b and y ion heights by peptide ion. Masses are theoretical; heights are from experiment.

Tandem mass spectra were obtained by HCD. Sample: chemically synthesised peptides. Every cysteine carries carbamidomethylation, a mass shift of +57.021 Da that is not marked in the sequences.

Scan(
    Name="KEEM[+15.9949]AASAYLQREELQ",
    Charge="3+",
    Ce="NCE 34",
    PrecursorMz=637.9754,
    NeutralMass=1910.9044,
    peak_list={147.076: (100, "y(1)"), 258.145: (4, "b(2)"), 260.160: (18, "y(2)"), 267.615: (3, "b(4)²⁺"), 382.168: (4, "b(7)²⁺"), 387.187: (4, "b(3)"), 534.223: (4, "b(4)"), 605.260: (10, "b(5)"), 674.347: (11, "y(5)"), 676.297: (6, "b(6)"), 762.362: (10, "b(13)²⁺"), 802.405: (24, "y(6)"), 826.883: (38, "b(14)²⁺"), 827.891: (5, "y(14)²⁺"), 834.366: (20, "b(8)"), 883.425: (9, "b(15)²⁺"), 915.489: (20, "y(7)"), 997.430: (13, "b(9)"), 1078.553: (7, "y(8)")}
)

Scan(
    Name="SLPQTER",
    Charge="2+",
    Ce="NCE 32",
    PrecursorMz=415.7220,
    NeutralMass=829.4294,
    peak_list={175.119: (14, "y(1)"), 201.123: (12, "b(2)"), 304.162: (3, "y(2)"), 315.664: (92, "y(5)²⁺"), 405.209: (30, "y(3)"), 533.268: (35, "y(4)"), 630.321: (100, "y(5)")}
)

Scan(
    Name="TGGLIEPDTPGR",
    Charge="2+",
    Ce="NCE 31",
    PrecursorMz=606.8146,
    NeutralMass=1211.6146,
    peak_list={159.076: (6, "b(2)"), 175.119: (1, "y(1)"), 216.098: (45, "b(3)"), 321.664: (6, "y(6)²⁺"), 329.182: (48, "b(4)"), 430.241: (34, "y(4)"), 442.266: (11, "b(5)"), 545.268: (4, "y(5)"), 571.309: (3, "b(6)"), 642.321: (100, "y(6)"), 771.363: (58, "y(7)"), 884.436: (46, "b(9)"), 997.531: (2, "y(9)"), 1054.553: (2, "y(10)")}
)